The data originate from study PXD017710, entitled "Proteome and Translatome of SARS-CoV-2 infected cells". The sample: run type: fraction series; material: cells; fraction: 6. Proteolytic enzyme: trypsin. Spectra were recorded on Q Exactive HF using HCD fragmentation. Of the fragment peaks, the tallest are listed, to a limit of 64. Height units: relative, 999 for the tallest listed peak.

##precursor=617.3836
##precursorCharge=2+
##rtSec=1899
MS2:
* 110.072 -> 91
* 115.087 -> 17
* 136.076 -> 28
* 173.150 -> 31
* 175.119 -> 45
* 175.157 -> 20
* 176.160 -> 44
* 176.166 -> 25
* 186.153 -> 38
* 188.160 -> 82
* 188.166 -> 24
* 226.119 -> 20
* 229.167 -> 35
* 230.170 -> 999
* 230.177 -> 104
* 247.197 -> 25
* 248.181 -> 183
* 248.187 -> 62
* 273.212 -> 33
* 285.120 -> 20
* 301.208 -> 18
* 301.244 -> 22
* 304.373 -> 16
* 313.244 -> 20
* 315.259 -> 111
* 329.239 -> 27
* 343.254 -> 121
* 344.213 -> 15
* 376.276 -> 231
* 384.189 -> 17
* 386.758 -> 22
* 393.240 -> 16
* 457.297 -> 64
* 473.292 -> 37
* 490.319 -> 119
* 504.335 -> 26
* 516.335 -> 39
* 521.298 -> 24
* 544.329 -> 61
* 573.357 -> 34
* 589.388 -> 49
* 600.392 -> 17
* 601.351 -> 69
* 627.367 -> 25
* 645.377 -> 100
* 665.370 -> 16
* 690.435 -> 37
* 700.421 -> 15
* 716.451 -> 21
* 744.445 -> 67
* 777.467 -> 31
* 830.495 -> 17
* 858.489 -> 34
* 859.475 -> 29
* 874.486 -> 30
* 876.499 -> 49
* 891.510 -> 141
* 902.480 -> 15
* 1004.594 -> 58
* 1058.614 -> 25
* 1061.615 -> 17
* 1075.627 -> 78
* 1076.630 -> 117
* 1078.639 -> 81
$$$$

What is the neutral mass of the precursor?
1232.753 Da. Working: subtract the proton mass 1.00728 from the m/z, then multiply by 2.

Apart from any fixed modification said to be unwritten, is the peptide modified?
Yes, as follows: a TMT 6/10/11-plex tag on the N-terminus and a TMT 6/10/11-plex tag on K7.

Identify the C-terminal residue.
Lysine, K.

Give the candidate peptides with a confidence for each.
[TMT6plex]-INSTVNK[TMT6plex]
Confidence in the match: 0.99

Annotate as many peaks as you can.
y1 = 376.276, y2 = 490.319, y3 = 589.388, y4 = 690.435, y5 = 777.467, y6 = 891.510, b1 = 343.254, b2 = 457.297, b3 = 544.329, b4 = 645.377, b5 = 744.445, b6 = 858.489, y2-17 = 473.292, y6-17 = 874.486, b4-18 = 627.367, a1 = 315.259, a3 = 516.335, a5 = 716.451, a6 = 830.495, tag ion = 230.170

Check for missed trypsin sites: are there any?
Zero missed sites.

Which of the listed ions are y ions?
y1, y2, y3, y4, y5 and y6.